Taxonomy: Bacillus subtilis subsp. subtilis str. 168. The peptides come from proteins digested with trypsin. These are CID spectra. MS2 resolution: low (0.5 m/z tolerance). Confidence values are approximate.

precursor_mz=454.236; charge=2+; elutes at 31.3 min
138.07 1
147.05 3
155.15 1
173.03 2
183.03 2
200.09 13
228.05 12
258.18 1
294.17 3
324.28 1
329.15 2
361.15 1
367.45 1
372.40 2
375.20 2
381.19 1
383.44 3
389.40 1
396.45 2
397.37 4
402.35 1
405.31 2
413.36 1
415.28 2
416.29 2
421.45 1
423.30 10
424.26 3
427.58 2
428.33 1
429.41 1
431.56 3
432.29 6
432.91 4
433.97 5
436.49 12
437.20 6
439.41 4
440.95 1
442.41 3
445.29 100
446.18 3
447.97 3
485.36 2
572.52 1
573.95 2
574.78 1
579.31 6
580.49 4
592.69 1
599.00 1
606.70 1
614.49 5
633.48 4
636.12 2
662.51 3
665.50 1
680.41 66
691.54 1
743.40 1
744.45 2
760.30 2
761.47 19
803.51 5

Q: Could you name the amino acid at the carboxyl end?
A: Glutamine, written Q.

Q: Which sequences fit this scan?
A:
1. NLTREFQ 98%

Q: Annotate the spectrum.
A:
147.05,y1
294.17,y2
423.30,y3
579.31,y4
680.41,y5
397.37,y6^2
228.05,b2
329.15,b3
485.36,b4
614.49,b5
761.47,b6
662.51,y5-18
744.45,b6-17
200.09,a2
445.29,precursor-18^2
424.26,y3 isotope